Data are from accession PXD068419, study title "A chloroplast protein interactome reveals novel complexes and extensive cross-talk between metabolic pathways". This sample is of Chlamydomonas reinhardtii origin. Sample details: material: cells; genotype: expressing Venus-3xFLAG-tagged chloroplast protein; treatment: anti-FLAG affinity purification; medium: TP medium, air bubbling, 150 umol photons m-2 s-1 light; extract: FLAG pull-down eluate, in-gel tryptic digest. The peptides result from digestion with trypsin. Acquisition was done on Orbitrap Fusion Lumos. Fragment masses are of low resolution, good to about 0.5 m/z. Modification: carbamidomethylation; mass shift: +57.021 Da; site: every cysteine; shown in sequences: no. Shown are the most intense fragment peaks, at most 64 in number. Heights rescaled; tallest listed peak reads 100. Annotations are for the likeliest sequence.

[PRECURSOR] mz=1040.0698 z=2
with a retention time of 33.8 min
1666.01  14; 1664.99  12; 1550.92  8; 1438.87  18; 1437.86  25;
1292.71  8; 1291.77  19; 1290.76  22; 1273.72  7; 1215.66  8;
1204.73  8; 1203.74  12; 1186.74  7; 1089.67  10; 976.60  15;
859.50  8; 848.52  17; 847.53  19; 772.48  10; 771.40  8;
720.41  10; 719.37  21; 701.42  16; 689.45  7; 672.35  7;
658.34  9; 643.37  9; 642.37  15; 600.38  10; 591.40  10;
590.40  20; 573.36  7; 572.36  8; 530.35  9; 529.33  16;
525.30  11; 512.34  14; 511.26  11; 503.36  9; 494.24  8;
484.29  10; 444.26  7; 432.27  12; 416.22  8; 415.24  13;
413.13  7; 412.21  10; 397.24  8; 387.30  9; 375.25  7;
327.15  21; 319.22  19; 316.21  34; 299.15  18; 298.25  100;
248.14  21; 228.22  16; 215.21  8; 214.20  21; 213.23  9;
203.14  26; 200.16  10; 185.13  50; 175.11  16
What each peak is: y2 +TK 248.14, y3 +A 319.22, y4 +L 432.27, y5 +A 503.36, y6 +S 590.40, y8 +KE 847.53, y9 +E 976.60, y10 +L 1089.67, y11 +N 1203.74, y12 +S 1290.76, y13 +F 1437.86, y14 +L 1550.92, y15 +N 1664.99, b2 +TT 203.14, b3 +L 316.21, b4 +V 415.24, b5 +N 529.33, b6 +L 642.37, y6-18 572.36, y7-18 701.42, y11-17 1186.74, y12-17 1273.72, b2-18 185.13, b3-18 298.25, b4-18 397.24, b5-18 511.26, b5-17 512.34, b7-18 771.40, b7-17 772.48, b8-17 859.50, b11-17 1215.66, a2 175.11, a4 387.30, y7 or y13^2 719.37, y6 isotope 591.40, y12 isotope 1291.77, y13 isotope 1438.87, y15 isotope 1666.01
Interpretation: TTLVNLFSNLEKESALATK
Chance of being right: 0.99
Mods: none | Calculated monoisotopic mass: 2078.1259 Da | Precursor error: -0.4 ppm | Share of listed intensity explained: 71% | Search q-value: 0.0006 | Protein's organism: Chlamydomonas reinhardtii | Residues the ladder does not order: K12-E13, T18-K19